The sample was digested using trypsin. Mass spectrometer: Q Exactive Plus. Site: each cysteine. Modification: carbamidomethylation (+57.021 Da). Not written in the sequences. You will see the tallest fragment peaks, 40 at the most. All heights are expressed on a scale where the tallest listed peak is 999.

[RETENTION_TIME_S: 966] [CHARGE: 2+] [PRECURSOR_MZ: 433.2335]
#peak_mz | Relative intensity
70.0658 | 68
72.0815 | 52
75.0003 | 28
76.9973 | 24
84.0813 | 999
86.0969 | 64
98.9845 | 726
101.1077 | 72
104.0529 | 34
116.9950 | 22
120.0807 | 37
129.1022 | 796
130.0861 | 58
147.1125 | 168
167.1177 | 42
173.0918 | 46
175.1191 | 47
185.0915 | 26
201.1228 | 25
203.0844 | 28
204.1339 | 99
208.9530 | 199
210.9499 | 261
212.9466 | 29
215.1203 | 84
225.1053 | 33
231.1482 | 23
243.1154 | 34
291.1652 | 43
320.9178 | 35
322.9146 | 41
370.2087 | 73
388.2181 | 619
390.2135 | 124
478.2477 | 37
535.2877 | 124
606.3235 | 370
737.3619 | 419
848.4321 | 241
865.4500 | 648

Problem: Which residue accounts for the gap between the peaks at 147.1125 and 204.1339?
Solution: The difference is 57.0214, which corresponds to glycine (G), residue mass 57.0215.

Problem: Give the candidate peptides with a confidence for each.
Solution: KMAFPSGK
How sure: very strong

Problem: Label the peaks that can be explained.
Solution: P immonium 70.0658, K-NH3 immonium 84.0813, a1 101.1077, M immonium 104.0529, F immonium 120.0807, y1-H2O 129.1022, y1-NH3 130.0861, y1 147.1125, y2 204.1339, b2-NH3 243.1154, y3 291.1652, y4-H2O 370.2087, y4 388.2181, b4 478.2477, y5 535.2877, y6 606.3235, y7 737.3619